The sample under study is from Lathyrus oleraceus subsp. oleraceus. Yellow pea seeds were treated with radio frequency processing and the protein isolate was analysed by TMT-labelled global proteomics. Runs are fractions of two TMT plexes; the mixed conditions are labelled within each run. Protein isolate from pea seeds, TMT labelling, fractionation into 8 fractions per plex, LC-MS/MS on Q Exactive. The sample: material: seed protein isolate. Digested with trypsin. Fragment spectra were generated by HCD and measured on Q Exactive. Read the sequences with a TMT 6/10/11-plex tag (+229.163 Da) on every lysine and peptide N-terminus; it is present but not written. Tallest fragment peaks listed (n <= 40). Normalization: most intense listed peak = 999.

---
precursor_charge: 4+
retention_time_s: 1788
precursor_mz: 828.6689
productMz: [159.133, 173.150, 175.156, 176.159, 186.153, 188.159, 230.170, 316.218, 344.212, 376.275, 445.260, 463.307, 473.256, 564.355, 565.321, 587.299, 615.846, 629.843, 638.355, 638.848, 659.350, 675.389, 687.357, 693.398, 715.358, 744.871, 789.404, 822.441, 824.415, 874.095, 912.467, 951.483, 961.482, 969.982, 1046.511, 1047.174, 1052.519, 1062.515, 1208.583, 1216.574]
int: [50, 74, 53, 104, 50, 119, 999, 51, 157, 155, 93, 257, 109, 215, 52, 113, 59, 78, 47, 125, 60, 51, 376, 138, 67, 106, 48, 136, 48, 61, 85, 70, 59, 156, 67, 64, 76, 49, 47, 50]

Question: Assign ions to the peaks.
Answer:
m/z 376.275: y1
m/z 463.307: y2
m/z 564.355: y3
m/z 693.398: y4
m/z 822.441: y5
m/z 951.483: y6
m/z 1208.583: y8
m/z 912.467: y11++
m/z 969.982: y12++
m/z 344.212: b1
m/z 473.256: b2
m/z 587.299: b3
m/z 715.358: b4
m/z 565.321: b6++
m/z 629.843: b7++
m/z 687.357: b8++
m/z 744.871: b9++
m/z 675.389: y4-H2O
m/z 1062.515: y7-NH3
m/z 316.218: a1
m/z 445.260: a2
m/z 824.415: precursor-NH3++++
m/z 230.170: whole tag

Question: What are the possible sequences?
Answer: NENQGKEN(+0.98)DKEEEQEEETSK
ID confidence: secure

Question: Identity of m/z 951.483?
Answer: At m/z 951.483 the ion is y6, which denotes the last 6 residues (EEETSK), charge 1+.

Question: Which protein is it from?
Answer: Provicilin (P02854, Pisum sativum), residues 314 to 333 (shared; other genes: 7).

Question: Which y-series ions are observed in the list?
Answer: y1, y2, y3, y4, y5, y6, y8, y11 and y12.

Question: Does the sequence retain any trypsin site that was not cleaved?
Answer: Number missed: 2, directly after K6 and K10.